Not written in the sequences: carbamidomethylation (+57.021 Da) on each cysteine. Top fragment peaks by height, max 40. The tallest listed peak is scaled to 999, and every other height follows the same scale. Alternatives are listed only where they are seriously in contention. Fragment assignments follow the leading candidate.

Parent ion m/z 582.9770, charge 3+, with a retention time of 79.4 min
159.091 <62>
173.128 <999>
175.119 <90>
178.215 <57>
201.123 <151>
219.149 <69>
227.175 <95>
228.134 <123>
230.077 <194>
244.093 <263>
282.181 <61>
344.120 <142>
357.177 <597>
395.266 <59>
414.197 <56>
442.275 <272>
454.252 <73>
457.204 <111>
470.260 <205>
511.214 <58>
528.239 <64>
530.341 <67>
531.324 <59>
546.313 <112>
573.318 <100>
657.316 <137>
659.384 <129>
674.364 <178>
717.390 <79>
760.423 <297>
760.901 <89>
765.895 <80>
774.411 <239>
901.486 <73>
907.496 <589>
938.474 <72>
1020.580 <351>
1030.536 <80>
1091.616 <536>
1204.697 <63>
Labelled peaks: 175.119 = y1 +R, 442.275 = y4 +PGL, 573.318 = y5 +M, 674.364 = y6 +T, 901.486 = y8 +NL, 1030.536 = y9 +E, 228.134 = b3 +GAV, 717.390 = b7
Peptide call: GAVFVDKENLTMPGLR
Certainty: 90%
Mods: none
Molecular formula: C77H127N21O23S
Precursor error: -2.4 ppm
Protein: Trafficking protein particle complex subunit 12 (TRAPPC12, Q8WVT3)
Residues: 329-344
Species: Homo sapiens

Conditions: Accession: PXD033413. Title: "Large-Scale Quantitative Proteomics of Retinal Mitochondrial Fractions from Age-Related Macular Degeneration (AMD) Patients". The sample was taken from Homo sapiens. The sample: material: retinal pigment epithelium, organelle-enriched fraction; clinical group: early AMD (Minnesota Grading System stage 2). The proteins were cleaved with trypsin. The spectra were recorded on Orbitrap Fusion Lumos.